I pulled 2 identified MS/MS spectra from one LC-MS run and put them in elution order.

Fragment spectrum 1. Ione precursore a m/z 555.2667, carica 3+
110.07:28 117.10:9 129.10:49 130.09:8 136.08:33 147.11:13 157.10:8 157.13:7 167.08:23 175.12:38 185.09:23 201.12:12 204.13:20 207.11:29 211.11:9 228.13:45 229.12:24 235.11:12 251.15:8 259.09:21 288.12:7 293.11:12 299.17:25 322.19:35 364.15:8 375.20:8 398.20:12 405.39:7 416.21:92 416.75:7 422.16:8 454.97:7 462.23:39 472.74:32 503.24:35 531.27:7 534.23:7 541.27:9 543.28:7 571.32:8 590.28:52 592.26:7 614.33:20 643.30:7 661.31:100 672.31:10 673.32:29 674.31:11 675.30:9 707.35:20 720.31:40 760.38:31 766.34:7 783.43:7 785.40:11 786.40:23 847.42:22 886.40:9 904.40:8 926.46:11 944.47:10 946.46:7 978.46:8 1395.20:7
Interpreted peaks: 147.11 [y1 +K] | 204.13 [y2 +G] | 416.21 [y4 +PN[+0.9840]] | 503.24 [y5 +S] | 590.28 [y6 +S] | 661.31 [y7 +A] | 760.38 [y8 +V] | 847.42 [y9 +S] | 944.47 [y10 +P] | 472.74 [y10²⁺] | 228.13 [b2 +VQ] | 299.17 [b3 +A] | 462.23 [b4 +Y] | 720.31 [b6 +EE] | 904.40 [b8 +PS] | 129.10 [y1-H2O] | 130.09 [y1-NH3] | 398.20 [y4-H2O] | 643.30 [y7-H2O] | 926.46 [y10-H2O] | 674.31 [y13-H2O²⁺] | 211.11 [b2-NH3] | 886.40 [b8-H2O] | 157.10 [int. PS-CO] | 167.08 [int. PS-H2O] | 185.09 [int. PS] | 207.11 [int. AY-CO] | 235.11 [int. AY] | 259.09 [int. EE] | 293.11 [int. YE] | 364.15 [int. AYE] | 422.16 [int. YEE] | 136.08 [Y immonium]
Peptide: VQAYEEPSVASSPN[+0.9840]GK (firm)
Monoisotopic mass: 1662.7737 Da; Precursor mass error: +2.7 ppm; Protein's organism: Homo sapiens

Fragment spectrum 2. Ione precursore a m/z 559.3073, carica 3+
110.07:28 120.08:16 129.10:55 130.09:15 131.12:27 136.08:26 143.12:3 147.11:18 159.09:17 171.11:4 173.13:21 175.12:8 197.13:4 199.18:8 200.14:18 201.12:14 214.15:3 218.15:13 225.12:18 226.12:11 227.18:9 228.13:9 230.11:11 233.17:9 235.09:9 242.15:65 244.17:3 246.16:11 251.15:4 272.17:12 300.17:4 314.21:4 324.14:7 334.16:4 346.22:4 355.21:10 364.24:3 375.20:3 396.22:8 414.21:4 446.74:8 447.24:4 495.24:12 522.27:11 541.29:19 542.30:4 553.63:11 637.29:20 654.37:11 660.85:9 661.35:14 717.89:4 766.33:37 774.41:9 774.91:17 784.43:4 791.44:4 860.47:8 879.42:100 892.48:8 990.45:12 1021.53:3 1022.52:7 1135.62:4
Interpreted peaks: 147.11 [y1 +K] | 218.15 [y2 +A] | 355.21 [y3 +H] | 541.29 [y4 +W] | 654.37 [y5 +I] | 396.22 [y6²⁺ +H] | 892.48 [y7 +T] | 446.74 [y7²⁺] | 660.85 [y10²⁺ +WLE] | 774.41 [y12²⁺ +NI] | 784.43 [b6] | 1135.62 [b9 +THI] | 661.35 [b10²⁺ +W] | 129.10 [y1-H2O] | 130.09 [y1-NH3] | 200.14 [y2-H2O] | 201.12 [y2-NH3] | 226.12 [b2-NH3] | 553.63 [precursor-NH3³⁺] | 414.21 [int. NIW] | 542.30 [int. IWLE] | 110.07 [H immonium] | 159.09 [W immonium]
Peptide: KNIWLETHIWHAK (firm)
Monoisotopic mass: 1674.8994 Da; Precursor mass error: +0.4 ppm; Protein's organism: Homo sapiens

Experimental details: The analysed material came from Homo sapiens. Cleaved with trypsin. Which fragmentation method? HCD.